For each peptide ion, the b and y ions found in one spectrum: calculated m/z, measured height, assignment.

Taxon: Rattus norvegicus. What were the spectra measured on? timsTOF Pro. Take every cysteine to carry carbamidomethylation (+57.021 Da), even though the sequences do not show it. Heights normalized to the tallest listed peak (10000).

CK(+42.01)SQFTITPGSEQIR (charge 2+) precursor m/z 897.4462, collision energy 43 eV
288.203   875 = y2; 331.143   2405 = b2; 416.262   925 = y3; 418.175   3088 = b3; 545.304   1217 = y4; 546.234   2727 = b4; 632.336   664 = y5; 689.358   1439 = y6
693.302   2676 = b5; 786.410   10000 = y7; 794.350   2776 = b6; 887.458   6128 = y8; 907.434   1257 = b7; 1000.542   1912 = y9; 1008.482   2102 = b8; 1101.590   2766 = y10
1105.535   332 = b9; 1162.556   362 = b10; 1248.658   604 = y11; 1249.588   91 = b11; 1376.717   573 = y12; 1378.631   111 = b12; 1463.749   413 = y13

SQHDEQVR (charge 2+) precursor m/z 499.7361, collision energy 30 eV
216.098   8643 = b2; 468.184   3884 = b4; 531.289   2427 = y4; 646.315   5435 = y5; 783.374   4951 = y6; 824.353   10000 = b7

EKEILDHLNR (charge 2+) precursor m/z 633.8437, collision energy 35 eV
289.162   8638 = y2; 387.187   6362 = b3; 402.246   8726 = y3; 500.271   10000 = b4; 539.305   7729 = y4; 654.332   3818 = y5; 728.383   8818 = b6; 767.416   3999 = y6
880.500   4727 = y7; 1009.543   3635 = y8

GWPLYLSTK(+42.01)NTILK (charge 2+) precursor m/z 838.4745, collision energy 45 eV
244.108   1407 = b2; 260.197   2000 = y2; 341.161   2881 = b3; 373.281   2336 = y3; 454.245   2032 = b4; 474.329   1680 = y4; 588.372   2128 = y5; 617.308   2512 = b5
730.392   1792 = b6; 758.477   2000 = y6; 817.424   880 = b7; 859.525   1312 = y7; 918.472   1296 = b8; 946.557   10000 = y8; 1059.641   4607 = y9; 1088.578   624 = b9
1202.620   1744 = b10; 1222.704   3088 = y10; 1303.668   784 = b11; 1335.788   1263 = y11; 1416.752   736 = b12; 1432.841   720 = y12

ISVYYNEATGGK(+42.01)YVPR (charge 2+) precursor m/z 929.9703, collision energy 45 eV
272.172   5415 = y2; 300.192   1964 = b3; 371.240   3394 = y3; 463.255   10000 = b4; 534.303   4465 = y4; 626.318   3989 = b5; 704.409   3274 = y5; 740.361   2084 = b6
761.430   4644 = y6; 818.452   9702 = y7; 869.404   5181 = b7; 919.500   4761 = y8; 940.441   6489 = b8; 990.537   3809 = y9; 1041.489   2142 = b9; 1098.510   2917 = b10
1119.579   2559 = y10; 1233.622   6011 = y11; 1325.637   655 = b12; 1396.686   2440 = y12; 1559.749   2380 = y13; 1587.769   4167 = b14

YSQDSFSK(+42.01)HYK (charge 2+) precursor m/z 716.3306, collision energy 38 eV
251.103   5488 = b2; 310.176   3684 = y2; 379.161   4661 = b3; 447.235   5415 = y3; 617.341   4060 = y4; 704.373   10000 = y5; 728.289   5791 = b6; 851.441   5938 = y6
938.473   5186 = y7; 1053.500   5112 = y8; 1122.485   827 = b9; 1181.559   4736 = y9; 1268.591   2708 = y10; 1285.548   1578 = b10

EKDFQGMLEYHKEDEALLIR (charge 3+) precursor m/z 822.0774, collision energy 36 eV
373.172   9751 = b3; 585.408   3210 = y5; 612.341   7529 = y10++; 753.856   10000 = b12++; 758.394   8022 = y12++; 818.377   8149 = b13++; 829.478   2715 = y7; 958.520   5186 = y8
972.996   7158 = y16++; 1078.487   4321 = b9; 1086.615   6665 = y9; 1104.044   8643 = y18++; 1241.551   4197 = b10; 1628.864   5308 = y13

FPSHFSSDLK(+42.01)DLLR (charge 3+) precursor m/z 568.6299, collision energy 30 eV
308.648   6538 = b5++; 343.713   3525 = y5++; 400.255   6665 = y6++; 401.287   2051 = y3; 453.193   6729 = b8++; 469.219   3398 = b4; 516.314   7822 = y4; 594.788   3975 = b10++
616.288   3911 = b5; 652.301   3718 = b11++; 686.420   10000 = y5; 686.865   4487 = y11++; 730.381   5898 = y12++; 778.907   4231 = y13++; 790.352   3911 = b7; 799.504   2949 = y6
905.379   3206 = b8; 914.531   2693 = y7; 1001.563   3462 = y8; 1018.463   2115 = b9; 1088.595   5322 = y9; 1235.663   5259 = y10

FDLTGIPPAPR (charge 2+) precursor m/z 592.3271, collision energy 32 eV
263.103   1219 = b2; 376.187   4146 = b3; 440.262   4438 = y4; 477.234   488 = b4; 534.256   4341 = b5; 537.314   10000 = y5; 647.340   5024 = b6; 650.398   2585 = y6
707.420   5513 = y7; 808.468   4634 = y8; 921.552   2634 = y9; 1036.579   1610 = y10

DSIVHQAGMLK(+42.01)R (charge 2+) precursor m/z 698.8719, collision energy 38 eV
316.150   3318 = b3; 415.219   3413 = b4; 458.309   2939 = y3; 552.278   3601 = b5; 589.349   2939 = y4; 646.370   6445 = y5; 680.336   3982 = b6; 717.408   10000 = y6
751.373   2180 = b7; 808.395   3081 = b8; 845.466   4644 = y7; 939.435   2703 = b9; 982.525   3269 = y8; 1052.519   2703 = b10; 1081.594   1896 = y9

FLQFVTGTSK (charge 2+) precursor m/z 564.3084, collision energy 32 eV
335.193   7422 = y3; 389.218   4622 = b3; 392.214   8335 = y4; 493.262   10000 = y5; 536.287   3181 = b4; 592.330   7119 = y6; 739.398   5381 = y7; 867.457   4849 = y8
980.541   3560 = y9

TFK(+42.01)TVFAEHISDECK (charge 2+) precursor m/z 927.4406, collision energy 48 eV
249.123   3125 = b2; 307.143   7856 = y2; 419.229   9375 = b3; 436.186   5537 = y3; 520.277   10000 = b4; 551.213   5181 = y4; 619.345   7231 = b5; 638.245   8750 = y5
751.329   4106 = y6; 766.413   5088 = b6; 837.451   4553 = b7; 888.388   8037 = y7; 1017.431   1071 = y8; 1088.468   9019 = y9; 1103.552   4822 = b9; 1216.636   4644 = b10
1235.536   2411 = y10; 1303.668   4019 = b11; 1334.604   5537 = y11; 1418.695   6069 = b12; 1435.652   1875 = y12; 1605.758   4644 = y13